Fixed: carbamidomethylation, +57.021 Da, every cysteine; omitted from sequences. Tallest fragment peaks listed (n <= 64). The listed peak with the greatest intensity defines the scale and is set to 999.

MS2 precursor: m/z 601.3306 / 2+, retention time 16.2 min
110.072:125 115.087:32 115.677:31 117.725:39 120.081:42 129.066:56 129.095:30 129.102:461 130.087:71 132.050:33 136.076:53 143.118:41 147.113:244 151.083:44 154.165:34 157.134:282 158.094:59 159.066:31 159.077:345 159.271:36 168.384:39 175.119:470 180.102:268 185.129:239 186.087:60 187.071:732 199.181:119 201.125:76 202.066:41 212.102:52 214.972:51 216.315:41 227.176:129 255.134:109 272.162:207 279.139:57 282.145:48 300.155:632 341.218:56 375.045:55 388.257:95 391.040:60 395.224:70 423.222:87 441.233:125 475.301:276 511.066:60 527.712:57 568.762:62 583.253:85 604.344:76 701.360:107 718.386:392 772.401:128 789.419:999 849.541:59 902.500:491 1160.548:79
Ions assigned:
| m/z | ion |
|---|---|
| 175.119 | y1 |
| 475.301 | y4 |
| 604.344 | y5 |
| 718.386 | y6 |
| 789.419 | y7 |
| 902.500 | y8 |
| 187.071 | b2 |
| 300.155 | b3 |
| 158.094 | y1-NH3 |
| 701.360 | y6-NH3 |
| 772.401 | y7-NH3 |
| 282.145 | b3-H2O |
| 395.224 | b4-H2O |
| 159.077 | a2 |
| 272.162 | a3 |
| 157.134 | AL-CO internal |
| 185.129 | AL internal |
| 186.087 | AN internal |
| 199.181 | LL-CO internal |
| 227.176 | LL internal |
Ranked matches:
1. DALLANEATKR (99%)
Formula: C50H88N16O18
Calculated monoisotopic mass: 1200.6463 Da
Backbone bonds with an ion: 7 of 10
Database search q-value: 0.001
Precursor neutral mass: 1200.647 Da

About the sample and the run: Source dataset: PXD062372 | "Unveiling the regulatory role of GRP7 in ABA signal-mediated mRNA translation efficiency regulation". This one is from Arabidopsis thaliana. Sample conditions: material: seedlings, 3 days old; strain: Col-0; genotype: pACTIN2::FLAG-eL18y transgenic; extract: anti-FLAG immunoprecipitate; method: in-gel digest, nanoLC-MS/MS Q Exactive. The peptides come from proteins digested with trypsin. Method used for fragmentation: HCD.